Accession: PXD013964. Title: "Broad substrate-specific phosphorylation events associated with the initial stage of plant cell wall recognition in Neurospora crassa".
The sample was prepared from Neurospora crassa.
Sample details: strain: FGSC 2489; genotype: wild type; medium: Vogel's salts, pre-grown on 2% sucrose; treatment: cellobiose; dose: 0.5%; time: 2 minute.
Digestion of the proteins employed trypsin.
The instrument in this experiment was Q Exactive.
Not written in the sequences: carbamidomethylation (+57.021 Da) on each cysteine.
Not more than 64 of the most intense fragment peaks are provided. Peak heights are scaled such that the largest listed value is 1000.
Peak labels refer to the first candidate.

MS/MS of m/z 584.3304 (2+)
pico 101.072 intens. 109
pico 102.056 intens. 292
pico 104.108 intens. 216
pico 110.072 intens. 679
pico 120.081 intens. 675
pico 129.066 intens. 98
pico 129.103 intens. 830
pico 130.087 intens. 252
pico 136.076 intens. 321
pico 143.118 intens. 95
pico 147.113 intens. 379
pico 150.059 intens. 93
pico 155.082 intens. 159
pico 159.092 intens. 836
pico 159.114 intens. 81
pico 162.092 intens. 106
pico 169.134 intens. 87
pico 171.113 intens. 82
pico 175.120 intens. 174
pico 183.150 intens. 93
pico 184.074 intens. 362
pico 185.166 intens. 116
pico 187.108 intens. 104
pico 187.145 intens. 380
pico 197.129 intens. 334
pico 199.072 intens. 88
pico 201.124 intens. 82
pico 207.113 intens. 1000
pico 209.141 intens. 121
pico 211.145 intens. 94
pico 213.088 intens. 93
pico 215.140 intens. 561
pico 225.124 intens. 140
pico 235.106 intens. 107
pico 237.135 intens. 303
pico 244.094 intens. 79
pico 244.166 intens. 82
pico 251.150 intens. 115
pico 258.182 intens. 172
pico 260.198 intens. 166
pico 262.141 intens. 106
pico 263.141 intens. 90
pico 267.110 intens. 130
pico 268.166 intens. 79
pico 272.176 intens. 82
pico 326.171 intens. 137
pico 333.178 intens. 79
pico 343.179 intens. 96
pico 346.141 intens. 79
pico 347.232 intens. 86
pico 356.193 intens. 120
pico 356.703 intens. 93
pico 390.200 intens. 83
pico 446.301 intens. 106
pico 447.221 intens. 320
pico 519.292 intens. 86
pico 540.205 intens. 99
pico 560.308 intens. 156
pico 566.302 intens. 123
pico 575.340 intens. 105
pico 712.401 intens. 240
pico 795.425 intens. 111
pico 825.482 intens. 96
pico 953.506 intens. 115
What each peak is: Imm-E at 102.06, Imm-H at 110.07, a2 at 129.10, y1-NH3 at 130.09, y1 at 147.11, Imm-W at 159.09, y2 at 260.20, b3 at 343.18, y3 at 347.23, y6^2 at 356.70, y4 at 446.30, y5 at 575.34, y6 at 712.40, y7 at 825.48
Putative peptide: GVWLHEVSLK - 0.99
Mods: none | Chemical formula: C55H86N14O14 | Calculated mass: 1166.6448 Da | Precursor error: +1.2 ppm | Explained intensity: 33% | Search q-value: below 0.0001 | Organism: Neurospora crassa | Neutral mass: 1166.646 Da | Order not fixed by the main ion series: G1-W3